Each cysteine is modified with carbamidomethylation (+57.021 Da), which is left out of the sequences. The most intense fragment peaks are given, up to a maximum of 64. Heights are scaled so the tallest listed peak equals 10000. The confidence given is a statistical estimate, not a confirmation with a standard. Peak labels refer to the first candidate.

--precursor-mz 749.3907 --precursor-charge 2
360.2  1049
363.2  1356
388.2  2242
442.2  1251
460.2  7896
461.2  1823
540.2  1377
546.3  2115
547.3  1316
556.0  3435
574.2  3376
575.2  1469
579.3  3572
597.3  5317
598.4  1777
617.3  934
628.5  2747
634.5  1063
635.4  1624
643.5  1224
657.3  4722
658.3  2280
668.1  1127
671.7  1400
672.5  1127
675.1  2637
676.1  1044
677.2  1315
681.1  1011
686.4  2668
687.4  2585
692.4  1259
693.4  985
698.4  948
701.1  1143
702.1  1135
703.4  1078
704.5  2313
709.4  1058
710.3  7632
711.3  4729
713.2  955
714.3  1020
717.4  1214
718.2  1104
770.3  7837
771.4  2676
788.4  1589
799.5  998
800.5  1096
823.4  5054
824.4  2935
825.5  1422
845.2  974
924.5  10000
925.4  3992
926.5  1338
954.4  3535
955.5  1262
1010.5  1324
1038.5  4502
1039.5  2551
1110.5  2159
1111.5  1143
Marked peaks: 363.2 is y(3), 460.2 is y(4), 597.3 is y(5), 710.3 is y(6), 823.4 is y(7), 924.5 is y(8), 1110.5 is y(9), 556.0 is y(9)²⁺, 388.2 is b(3), 574.2 is b(4), 788.4 is b(6), 1038.5 is b(8), 442.2 is y(4)-H2O, 579.3 is y(5)-H2O, 657.3 is b(5)-H2O, 770.3 is b(6)-H2O, 360.2 is a(3), 546.3 is a(4), 461.2 is y(4)+i, 575.2 is b(4)+i, 598.4 is y(5)+i, 771.4 is b(6)-H2O+i, 824.4 is y(7)+i, 925.4 is y(8)+i, 1039.5 is b(8)+i, 1111.5 is y(9)+i
Plausible peptides:
  (pyro)-QYIWTILHPSEK: 99%
Mods: cyclisation to pyroglutamate on the N-terminus
Molecular formula: C72H104N16O19
Share of listed intensity explained: 62%
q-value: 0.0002
Source protein: C3H1-type domain-containing protein (TCDM_11532, V5B059)
Residues the ladder does not order: Q1-I3, S10-K12

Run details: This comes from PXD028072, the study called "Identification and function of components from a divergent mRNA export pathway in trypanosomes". Sample source (organism): Trypanosoma cruzi Dm28c. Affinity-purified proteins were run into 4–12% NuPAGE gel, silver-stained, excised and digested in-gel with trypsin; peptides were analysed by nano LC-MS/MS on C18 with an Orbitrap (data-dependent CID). The sample: strain: Dm28c; genotype: wild type. Proteolytic enzyme: trypsin. Mass spectrometer used: LTQ Orbitrap XL ETD. Fragments were measured at unit resolution, so match them within 0.5 m/z.